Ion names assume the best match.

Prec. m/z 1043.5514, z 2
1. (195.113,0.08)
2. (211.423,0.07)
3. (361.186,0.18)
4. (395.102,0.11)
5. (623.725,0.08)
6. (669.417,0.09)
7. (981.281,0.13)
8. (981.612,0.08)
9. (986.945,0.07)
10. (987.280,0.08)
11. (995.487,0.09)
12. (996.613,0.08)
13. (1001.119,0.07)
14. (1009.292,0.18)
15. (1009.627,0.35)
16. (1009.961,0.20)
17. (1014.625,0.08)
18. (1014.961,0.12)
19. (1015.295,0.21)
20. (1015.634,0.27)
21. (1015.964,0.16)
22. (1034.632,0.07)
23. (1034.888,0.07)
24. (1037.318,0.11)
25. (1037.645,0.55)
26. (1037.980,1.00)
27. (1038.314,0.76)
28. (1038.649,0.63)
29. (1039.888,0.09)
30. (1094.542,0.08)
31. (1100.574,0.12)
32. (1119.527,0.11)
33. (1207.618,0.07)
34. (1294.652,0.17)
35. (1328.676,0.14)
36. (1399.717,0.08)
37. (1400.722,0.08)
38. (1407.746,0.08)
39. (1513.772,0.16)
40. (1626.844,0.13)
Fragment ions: b3+ 361.186 | y10+ 1100.574 | y12+ 1328.676 | b13+ 1399.717 | b13+ isotope 1400.722 | y14+ 1513.772 | y15+ 1626.844
Best hit: FVNVLNADLANDLGN[Deamidated]LLNR (less likely); alternatively FVNVLNADLAN[Deamidated]DLGNLLNR (less likely); alternatively FVNVLNADLANDLGNLLN[Deamidated]R (less likely)
The doubt is over which residue is modified.
Protein match: Methionine--tRNA ligase (metG, Q55729) | Taxon: Synechocystis sp. | Observed mass: 2085.088 Da

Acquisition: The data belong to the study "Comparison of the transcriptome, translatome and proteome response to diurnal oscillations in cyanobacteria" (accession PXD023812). The sample was prepared from Synechocystis sp. PCC 6803 substr. GT-I. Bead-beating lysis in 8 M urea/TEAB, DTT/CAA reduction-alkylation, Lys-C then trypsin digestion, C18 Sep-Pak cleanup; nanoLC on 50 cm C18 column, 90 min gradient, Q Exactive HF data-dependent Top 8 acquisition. The proteins underwent trypsin digestion. Note that the data were acquired on Q Exactive HF with HCD fragmentation.